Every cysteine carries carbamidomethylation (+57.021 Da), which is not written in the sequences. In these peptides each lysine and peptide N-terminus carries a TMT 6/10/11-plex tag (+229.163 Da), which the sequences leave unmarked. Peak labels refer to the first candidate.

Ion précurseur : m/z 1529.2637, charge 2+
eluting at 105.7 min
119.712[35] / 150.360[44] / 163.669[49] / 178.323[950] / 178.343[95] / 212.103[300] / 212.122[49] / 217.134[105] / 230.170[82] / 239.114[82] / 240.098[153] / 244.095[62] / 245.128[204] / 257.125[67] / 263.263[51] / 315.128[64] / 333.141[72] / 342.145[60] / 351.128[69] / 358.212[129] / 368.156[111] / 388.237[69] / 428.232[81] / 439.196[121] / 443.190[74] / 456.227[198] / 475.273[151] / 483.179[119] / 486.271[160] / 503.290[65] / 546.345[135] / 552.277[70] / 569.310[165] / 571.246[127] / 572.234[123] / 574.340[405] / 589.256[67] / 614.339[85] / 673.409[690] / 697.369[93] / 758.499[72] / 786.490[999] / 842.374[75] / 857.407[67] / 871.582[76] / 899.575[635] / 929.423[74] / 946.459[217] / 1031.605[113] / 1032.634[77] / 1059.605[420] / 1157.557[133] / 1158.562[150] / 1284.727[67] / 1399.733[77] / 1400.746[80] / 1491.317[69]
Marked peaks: y3 at 333.141, y5 at 589.256, y8 at 946.459, y10 at 1157.557, b2 at 388.237, b3 at 475.273, b4 at 574.340, b5 at 673.409, b6 at 786.490, b7 at 899.575, b8 at 1059.605, b10 at 1284.727, b11 at 1399.733, y3-H2O at 315.128, y4-H2O at 443.190, y5-H2O at 571.246, y5-NH3 at 572.234, a4 at 546.345, a6 at 758.499, a7 at 871.582, a8 at 1031.605, int. PN at 212.103, int. PF-CO at 217.134, int. PF at 245.128, int. QQ at 257.125, int. PFI at 358.212, int. PNPF at 456.227, int. VLIC at 486.271, int. PNPFI at 569.310, int. PNPFIQ at 697.369, tag ion at 230.170, y10 M+1 at 1158.562, b11 M+1 at 1400.746
Leading candidate: GTSVVLICPQDGMEAIPNPFIQQQDA
Estimated probability: 99%
Elemental formula: C130[13C]4H214N33[15N]O43S2; Theoretical neutral mass: 3056.5150 Da; Intensity explained: 71%; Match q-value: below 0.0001; Protein's organism: Homo sapiens; Order taken from the database: G1-T2, P9-Q10, G12-I16, P17-N18, P19-I21, Q24-A26

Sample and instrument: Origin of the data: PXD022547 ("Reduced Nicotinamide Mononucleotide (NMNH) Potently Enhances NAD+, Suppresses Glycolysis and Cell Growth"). Material from Homo sapiens was analysed. Sample details: material: cultured cells. Digestion protease: trypsin. Mass spectrometer Orbitrap Fusion Lumos, fragmentation HCD.